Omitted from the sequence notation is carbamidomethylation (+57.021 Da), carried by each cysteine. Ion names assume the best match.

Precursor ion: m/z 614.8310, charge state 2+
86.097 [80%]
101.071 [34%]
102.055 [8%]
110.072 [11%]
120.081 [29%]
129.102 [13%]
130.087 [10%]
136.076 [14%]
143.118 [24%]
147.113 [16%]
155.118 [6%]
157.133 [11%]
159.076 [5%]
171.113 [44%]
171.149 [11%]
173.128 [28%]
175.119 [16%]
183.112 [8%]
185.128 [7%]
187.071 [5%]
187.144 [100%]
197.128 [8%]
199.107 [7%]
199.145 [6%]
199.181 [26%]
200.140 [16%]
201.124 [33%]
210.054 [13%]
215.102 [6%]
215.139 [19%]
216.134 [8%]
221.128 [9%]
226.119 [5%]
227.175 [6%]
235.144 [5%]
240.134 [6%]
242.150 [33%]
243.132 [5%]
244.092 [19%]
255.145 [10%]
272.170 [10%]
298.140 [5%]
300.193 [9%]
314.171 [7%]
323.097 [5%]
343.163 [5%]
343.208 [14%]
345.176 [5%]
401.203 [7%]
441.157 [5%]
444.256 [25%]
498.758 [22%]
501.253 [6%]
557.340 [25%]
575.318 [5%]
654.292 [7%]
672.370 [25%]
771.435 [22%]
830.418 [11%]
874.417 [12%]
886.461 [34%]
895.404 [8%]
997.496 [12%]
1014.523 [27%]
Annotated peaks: y1 +R (175.119), y2 +P (272.170), y3 +A (343.208), y4 +T (444.256), y5 +L (557.340), y6 +D (672.370), y7 +V (771.435), y9 +QD (1014.523), b2 +TL (215.139), b8 (886.461), y2-NH3 (255.145), y9-NH3 (997.496), y9-H2O 2+ (498.758), b2-H2O (197.128), a2 (187.144), DV internal (215.102), LQ internal (242.150), QD internal (244.092), QDV internal (343.163), DLTA internal (401.203), L/I immonium (86.097), Q immonium (101.071)
First choice: TLQDVDLTAPR
Certainty: almost certain, 99%
Calculated monoisotopic mass: 1227.6459 Da
Error: +1.2 ppm
Intensity explained: 53%
Backbone bonds with an ion: 8 of 10
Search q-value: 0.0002
Protein's organism: Caenorhabditis elegans
Precursor neutral mass: 1227.647 Da
Stretches of unproven order: T1-L2, Q3-D4

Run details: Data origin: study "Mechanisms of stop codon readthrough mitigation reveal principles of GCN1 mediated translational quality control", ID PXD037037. Species in the dataset: Caenorhabditis elegans and Homo sapiens. Protease: trypsin. The instrument was Q Exactive HF, and the fragmentation method was HCD.